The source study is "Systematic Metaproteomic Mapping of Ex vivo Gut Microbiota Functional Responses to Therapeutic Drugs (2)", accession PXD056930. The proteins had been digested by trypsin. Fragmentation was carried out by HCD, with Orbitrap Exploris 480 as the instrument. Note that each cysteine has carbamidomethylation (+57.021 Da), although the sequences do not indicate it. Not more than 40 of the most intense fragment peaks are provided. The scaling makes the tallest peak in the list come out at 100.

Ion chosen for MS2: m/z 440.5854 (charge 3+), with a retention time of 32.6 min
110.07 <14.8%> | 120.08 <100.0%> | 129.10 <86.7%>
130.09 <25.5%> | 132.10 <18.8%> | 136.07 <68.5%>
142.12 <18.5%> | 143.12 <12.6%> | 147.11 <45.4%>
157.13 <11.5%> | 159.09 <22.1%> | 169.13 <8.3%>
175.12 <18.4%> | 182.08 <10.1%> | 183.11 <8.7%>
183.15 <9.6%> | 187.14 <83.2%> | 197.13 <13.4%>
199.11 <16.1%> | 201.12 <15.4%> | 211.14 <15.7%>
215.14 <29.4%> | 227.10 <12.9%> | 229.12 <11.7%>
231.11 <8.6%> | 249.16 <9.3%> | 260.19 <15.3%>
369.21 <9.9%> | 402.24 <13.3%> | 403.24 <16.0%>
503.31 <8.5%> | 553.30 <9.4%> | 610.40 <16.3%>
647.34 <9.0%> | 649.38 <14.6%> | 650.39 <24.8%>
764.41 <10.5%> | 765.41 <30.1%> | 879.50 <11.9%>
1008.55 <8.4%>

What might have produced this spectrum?
ITPEKVNFMLK
Reliability: confident, 99%
Other possibilities: n/a

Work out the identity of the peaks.
120.08 [imm(F)], 129.10 [y1-H2O], 130.09 [y1-NH3], 147.11 [y1], 187.14 [a2], 197.13 [b2-H2O], 199.11 [TP internal], 215.14 [b2], 227.10 [PE internal], 260.19 [y2], 369.21 [y9+++], 553.30 [y9++], 650.39 [b6-H2O], 765.41 [b7-NH3], 879.50 [y7], 1008.55 [y8]